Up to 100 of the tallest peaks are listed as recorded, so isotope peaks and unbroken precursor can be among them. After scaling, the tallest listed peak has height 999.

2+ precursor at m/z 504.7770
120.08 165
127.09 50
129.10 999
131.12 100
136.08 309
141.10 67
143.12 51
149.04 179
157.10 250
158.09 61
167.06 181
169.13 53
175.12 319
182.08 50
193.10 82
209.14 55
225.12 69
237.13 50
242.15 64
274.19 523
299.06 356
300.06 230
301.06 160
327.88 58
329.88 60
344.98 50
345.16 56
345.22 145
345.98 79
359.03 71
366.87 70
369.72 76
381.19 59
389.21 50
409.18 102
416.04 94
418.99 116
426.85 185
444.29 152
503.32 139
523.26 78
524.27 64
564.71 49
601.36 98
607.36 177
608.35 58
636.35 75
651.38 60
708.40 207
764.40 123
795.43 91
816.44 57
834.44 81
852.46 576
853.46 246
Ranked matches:
#1 GVGSTYVGLR: 99%
Modifications: none; Molecular formula: C44H73N13O14; Explained intensity: 46%; Backbone bonds with an ion: 7 of 9; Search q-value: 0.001; Protein match: Uncharacterized protein (PTSG_05544, F2UBI3); Species: Salpingoeca rosetta; Measured neutral mass: 1007.539 Da
Explained peaks: 175.12 [y1]; 345.22 [y3]; 444.29 [y4]; 607.36 [y5]; 708.40 [y6]; 795.43 [y7]; 852.46 [y8]; 157.10 [b2]; 834.44 [b9]; 158.09 [y1-NH3]; 389.21 [y7-H2O++]; 129.10 [a2]; 136.08 [Y immonium]; 853.46 [y8 isotope]

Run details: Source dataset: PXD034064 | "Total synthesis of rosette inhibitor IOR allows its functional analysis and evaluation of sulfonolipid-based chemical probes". The study examines the function and protein binding partners of the bacterial sulfonolipid IOR-1A, an inhibitor of rosette formation in the choanoflagellate Salpingoeca rosetta. Synthetic photoaffinity IOR probes were applied to live cells or lysates of S. rosetta and of the bacteria Algoriphagus machipongonensis and Echinicola pacifica. After UV crosslinking, probe-bound proteins were enriched and identified by chemical proteomics. Enzymatic digestion was performed using trypsin.